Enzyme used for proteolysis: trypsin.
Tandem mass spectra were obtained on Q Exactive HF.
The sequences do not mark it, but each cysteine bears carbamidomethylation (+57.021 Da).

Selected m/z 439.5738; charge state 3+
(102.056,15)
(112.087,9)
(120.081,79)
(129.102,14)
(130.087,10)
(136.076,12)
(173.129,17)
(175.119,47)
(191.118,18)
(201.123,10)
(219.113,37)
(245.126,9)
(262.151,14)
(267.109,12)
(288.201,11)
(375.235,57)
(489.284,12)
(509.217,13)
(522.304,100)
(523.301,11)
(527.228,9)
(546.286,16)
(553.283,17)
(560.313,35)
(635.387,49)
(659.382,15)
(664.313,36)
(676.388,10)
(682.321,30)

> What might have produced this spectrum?
ENRGPQIFLSR
How sure: 99%

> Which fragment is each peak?
mz,ion
102.056,a1
112.087,imm R-NH3
120.081,imm F
173.129,int(LS-CO)
175.119,y1
201.123,int(LS)
245.126,y2-NH3
262.151,y2
375.235,y3
522.304,y4
635.387,y5
664.313,b6-H2O
682.321,b6

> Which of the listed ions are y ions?
y1, y2, y3, y4 and y5.

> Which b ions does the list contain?
b6.